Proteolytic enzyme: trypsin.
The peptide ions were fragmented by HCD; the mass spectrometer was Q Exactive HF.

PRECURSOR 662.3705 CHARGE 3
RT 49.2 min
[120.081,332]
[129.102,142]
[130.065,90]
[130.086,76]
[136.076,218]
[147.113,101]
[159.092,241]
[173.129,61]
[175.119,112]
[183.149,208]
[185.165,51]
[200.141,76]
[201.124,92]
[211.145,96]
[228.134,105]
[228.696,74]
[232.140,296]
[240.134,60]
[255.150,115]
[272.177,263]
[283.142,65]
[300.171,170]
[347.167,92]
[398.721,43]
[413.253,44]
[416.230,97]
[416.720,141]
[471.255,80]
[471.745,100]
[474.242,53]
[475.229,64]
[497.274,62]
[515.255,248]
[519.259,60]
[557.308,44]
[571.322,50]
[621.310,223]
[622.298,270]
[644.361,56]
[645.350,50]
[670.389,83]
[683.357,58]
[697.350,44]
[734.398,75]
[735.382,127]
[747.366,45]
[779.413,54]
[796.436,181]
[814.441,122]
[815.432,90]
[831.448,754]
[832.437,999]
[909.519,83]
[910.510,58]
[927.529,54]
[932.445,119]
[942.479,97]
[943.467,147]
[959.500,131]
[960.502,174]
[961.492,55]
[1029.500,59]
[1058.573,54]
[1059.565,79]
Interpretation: WLLSAVGSLVQPIFQNGR
Estimated confidence: 99%
Mods: none
Molecular formula: C92H145N25O24
Backbone bonds with an ion: 13 of 17
Neutral mass: 1984.090 Da
Residues the ladder does not order: W1-L2, S4-A5, G7-S8, Q15-N16
Ions assigned: immonium F (120.081); immonium W (159.092); int. LS-CO (173.129); y1 (175.119); int. PI-CO (183.149); int. VQ-CO (200.141); int. LS (201.124); int. PI (211.145); int. VQ (228.134); y2 (232.140); a2 (272.177); b2 (300.171); b3 (413.253); y7++ (416.230); y8-NH3++ (471.745); y4 (474.242); b5 (571.322); y5 (621.310); b6 (670.389); y6 (734.398); b8-H2O (796.436); b8 (814.441); y7 (831.448); b9-H2O (909.519); b9 (927.529); y8-NH3 (942.479); y8 (959.500); y9 (1058.573)